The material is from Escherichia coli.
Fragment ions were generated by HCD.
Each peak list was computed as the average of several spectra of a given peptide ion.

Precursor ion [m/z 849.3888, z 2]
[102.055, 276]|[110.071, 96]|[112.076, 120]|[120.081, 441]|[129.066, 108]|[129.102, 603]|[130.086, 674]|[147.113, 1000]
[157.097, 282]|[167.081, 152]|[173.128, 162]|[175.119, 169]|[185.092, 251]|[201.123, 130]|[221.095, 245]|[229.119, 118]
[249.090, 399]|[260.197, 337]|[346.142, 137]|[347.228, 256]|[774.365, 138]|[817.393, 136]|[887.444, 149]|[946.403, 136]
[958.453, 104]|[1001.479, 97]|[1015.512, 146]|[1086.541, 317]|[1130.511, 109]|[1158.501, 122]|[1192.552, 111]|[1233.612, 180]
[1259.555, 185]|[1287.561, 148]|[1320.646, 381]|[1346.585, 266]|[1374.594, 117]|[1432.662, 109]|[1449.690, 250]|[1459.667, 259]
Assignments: Imm-E at 102.06 | Imm-F at 120.08 | y1-H2O at 129.10 | y1-NH3 at 130.09 | y1 at 147.11 | internal SL-CO at 173.13 | b2-CH4SO at 185.09 | internal SL at 201.12 | a2 at 221.10 | b2 at 249.09 | y2 at 260.20 | y3 at 347.23 | y6 at 774.37 | prec-CH4SO++ at 817.39 | y7 at 887.44 | y8 at 1015.51 | y9 at 1086.54 | y10 at 1233.61 | b11-CH4SO at 1287.56 | y11 at 1320.65 | b12-CH4SO at 1374.59 | y12-NH3 at 1432.66 | y12 at 1449.69
Top hit: M[+15.9949]TESFAQLFEESLK plus a sodium ion in place of a proton (+21.982 Da), site not determined, probability 99%